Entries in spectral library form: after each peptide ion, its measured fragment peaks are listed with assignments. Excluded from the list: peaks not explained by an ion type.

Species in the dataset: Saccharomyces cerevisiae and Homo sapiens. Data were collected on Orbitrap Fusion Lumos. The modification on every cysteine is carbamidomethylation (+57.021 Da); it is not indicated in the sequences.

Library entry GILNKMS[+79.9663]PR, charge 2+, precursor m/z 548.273
143.1177 47 a2
171.1126 33 b2
175.1188 13 y1
228.1338 9 int LN
243.1452 8 int NK
272.1714 98 y2
284.1968 7 b3
398.2407 6 b4
406.6784 12 y6²⁺
414.2321 24 y7-H3PO4²⁺
439.1695 12 y3
463.2201 32 y7²⁺
472.2335 34 y4-H3PO4
499.2841 100 p-H3PO4²⁺
539.7625 7 p-NH3²⁺
570.2111 16 y4
600.3304 14 y5-H3PO4
698.3061 13 y5
714.3712 47 y6-H3PO4
726.3958 39 b7-H3PO4
812.3456 24 y6
827.4559 33 y7-H3PO4
925.4309 19 y7
Confidence: very strong